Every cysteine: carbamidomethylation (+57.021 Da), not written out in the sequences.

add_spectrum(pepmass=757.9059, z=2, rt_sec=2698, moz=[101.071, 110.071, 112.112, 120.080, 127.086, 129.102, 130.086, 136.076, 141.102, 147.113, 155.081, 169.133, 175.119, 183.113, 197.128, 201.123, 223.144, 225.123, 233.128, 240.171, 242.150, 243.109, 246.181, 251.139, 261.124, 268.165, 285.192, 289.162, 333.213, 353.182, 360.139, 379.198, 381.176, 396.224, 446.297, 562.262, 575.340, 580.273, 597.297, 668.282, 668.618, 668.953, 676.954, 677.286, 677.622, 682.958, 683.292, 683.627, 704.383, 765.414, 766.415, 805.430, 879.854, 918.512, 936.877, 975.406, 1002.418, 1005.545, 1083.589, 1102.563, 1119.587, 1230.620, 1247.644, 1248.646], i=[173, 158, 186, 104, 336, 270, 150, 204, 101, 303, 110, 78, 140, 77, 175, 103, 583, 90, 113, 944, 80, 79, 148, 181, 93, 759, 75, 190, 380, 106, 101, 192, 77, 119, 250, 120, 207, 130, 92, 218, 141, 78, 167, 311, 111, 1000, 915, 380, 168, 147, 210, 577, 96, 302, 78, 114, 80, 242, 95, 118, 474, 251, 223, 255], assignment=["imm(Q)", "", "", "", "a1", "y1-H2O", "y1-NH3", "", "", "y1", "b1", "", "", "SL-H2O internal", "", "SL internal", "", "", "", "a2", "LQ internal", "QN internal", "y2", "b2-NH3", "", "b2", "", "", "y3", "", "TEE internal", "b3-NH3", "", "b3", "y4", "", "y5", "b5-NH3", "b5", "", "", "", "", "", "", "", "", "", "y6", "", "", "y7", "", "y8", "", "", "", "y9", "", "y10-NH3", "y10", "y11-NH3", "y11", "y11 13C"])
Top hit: (+26.02)-QLQNSLTEELSVK
Confidence in the match: 0.85
Theoretical neutral mass: 1513.7988 Da
Precursor error: -1.0 ppm
Precursor neutral mass: 1513.797 Da

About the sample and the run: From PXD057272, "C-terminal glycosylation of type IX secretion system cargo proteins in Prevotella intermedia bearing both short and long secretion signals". The biological material was derived from Prevotella intermedia ATCC 25611 = DSM 20706. Sample conditions: strain: ATCC 25611; medium: brain-heart infusion and tryptic soy broth with hemin, vitamin K and cysteine; time: 24 h growth. Digestion enzyme: trypsin. Spectrometer: Orbitrap Fusion Lumos.